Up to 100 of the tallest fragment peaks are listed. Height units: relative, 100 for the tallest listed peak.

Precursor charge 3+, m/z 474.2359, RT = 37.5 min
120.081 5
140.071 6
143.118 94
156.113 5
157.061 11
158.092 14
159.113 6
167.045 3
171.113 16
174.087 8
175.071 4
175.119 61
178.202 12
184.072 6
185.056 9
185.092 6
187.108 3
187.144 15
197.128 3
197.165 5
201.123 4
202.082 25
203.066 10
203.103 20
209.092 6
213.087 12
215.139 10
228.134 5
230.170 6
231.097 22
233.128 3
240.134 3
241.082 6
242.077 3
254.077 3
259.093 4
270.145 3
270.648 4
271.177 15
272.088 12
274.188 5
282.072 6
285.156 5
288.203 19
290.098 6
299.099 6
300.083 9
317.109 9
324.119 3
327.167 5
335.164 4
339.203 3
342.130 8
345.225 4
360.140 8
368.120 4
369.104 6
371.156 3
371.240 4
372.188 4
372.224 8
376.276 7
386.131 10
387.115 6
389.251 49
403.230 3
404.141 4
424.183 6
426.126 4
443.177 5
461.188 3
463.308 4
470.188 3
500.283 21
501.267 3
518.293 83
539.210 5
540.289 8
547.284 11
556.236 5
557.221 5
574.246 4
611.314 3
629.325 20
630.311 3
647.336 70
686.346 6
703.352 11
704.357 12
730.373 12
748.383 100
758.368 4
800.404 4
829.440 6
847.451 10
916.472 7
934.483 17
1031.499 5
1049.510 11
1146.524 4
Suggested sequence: GLNSDSVTEETLR (0.99)
Formula: C57H97N17O25
Precursor mass error: +1.2 ppm
Intensity explained: 78%
Bonds covered: 11 of 12
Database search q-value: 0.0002
Organism: Mus musculus
Neutral mass: 1419.686 Da
Order not shown by the fragments: G1-L2
Assignments:
143.118,a2
158.092,y1-NH3
159.113,int SV-CO
171.113,b2
174.087,int NS-CO
175.071,int SD-CO
175.119,y1
184.072,int NS-H2O
185.056,int SD-H2O
187.108,int SV
187.144,int TL-CO
197.128,int TL-H2O
201.123,int VT
202.082,int NS
203.066,int SD
203.103,int TE-CO
213.087,int TE-H2O
215.139,int TL
228.134,int LN
231.097,int TE
241.082,int EE-H2O
259.093,int EE
271.177,y2-NH3
272.088,int SDS-H2O
285.156,b3
288.203,y2
290.098,int SDS
299.099,int NSD-H2O
317.109,int NSD
342.130,int TEE-H2O
360.140,int TEE
371.240,y3-H2O
372.188,b4
372.224,y3-NH3
389.251,y3
404.141,int NSDS
461.188,int TEET
470.188,b5-NH3
500.283,y4-H2O
501.267,y4-NH3
518.293,y4
556.236,b6-H2O
557.221,b6-NH3
574.246,b6
629.325,y5-H2O
630.311,y5-NH3
647.336,y5
730.373,y6-H2O
748.383,y6
829.440,y7-H2O
847.451,y7
916.472,y8-H2O
934.483,y8
1031.499,y9-H2O
1049.510,y9

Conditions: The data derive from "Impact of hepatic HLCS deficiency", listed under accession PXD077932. Sample: Mus musculus. Sample details: run type: fraction series; material: liver; genotype: Hlcs floxed; time: 24 h fasted; tmt mix: eGFP-injected control and iCre-injected Hlcs liver knockout; fraction: 10. The proteins had been digested by trypsin. Acquisition: HCD on Orbitrap Fusion Lumos.